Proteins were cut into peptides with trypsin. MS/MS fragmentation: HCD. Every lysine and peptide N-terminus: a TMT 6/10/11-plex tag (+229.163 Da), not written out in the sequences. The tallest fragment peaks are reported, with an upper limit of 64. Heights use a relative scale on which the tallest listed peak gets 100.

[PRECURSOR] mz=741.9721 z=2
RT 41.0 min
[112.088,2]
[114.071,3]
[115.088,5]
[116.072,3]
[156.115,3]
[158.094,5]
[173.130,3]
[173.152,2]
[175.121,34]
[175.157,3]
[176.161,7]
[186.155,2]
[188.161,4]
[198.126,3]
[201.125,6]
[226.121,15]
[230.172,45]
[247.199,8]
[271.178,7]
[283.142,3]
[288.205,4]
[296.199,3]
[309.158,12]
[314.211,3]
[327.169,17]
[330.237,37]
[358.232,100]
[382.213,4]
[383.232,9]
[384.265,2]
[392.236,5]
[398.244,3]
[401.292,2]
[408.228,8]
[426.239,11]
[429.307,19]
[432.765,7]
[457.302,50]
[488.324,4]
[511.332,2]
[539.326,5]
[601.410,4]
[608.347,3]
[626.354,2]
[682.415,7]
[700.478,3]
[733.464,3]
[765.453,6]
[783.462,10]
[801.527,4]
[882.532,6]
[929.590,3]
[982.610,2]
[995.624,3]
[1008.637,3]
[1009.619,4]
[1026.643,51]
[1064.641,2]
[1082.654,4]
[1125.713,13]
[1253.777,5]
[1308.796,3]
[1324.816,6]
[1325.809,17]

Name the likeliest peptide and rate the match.
1) QVPQTVLSLLR (high, 99%)

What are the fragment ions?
{"112.088": "R-NH3 immonium", "158.094": "y1-NH3", "173.130": "internal TV-CO", "175.121": "y1", "198.126": "internal PQ-CO", "201.125": "internal TV", "226.121": "internal PQ", "230.172": "intact tag", "271.178": "y2-NH3", "288.205": "y2", "296.199": "internal TVL-H2O", "309.158": "internal PQT-H2O", "314.211": "internal TVL", "327.169": "internal PQT", "330.237": "a1", "358.232": "b1", "384.265": "y3-NH3", "401.292": "y3", "426.239": "internal VPQT", "429.307": "a2", "457.302": "b2", "488.324": "y4", "539.326": "internal PQTVL", "601.410": "y5", "626.354": "internal PQTVLS", "682.415": "b4", "700.478": "y6", "733.464": "precursor-NH3²⁺", "765.453": "b5-H2O", "783.462": "b5", "801.527": "y7", "882.532": "b6", "929.590": "y8", "995.624": "b7", "1008.637": "y9-H2O", "1009.619": "y9-NH3", "1026.643": "y9", "1064.641": "b8-H2O", "1082.654": "b8", "1125.713": "y10"}

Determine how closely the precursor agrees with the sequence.
Expected m/z 741.9639; deviation +11.0 ppm.

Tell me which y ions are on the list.
y1, y2, y3, y4, y5, y6, y7, y8, y9 and y10.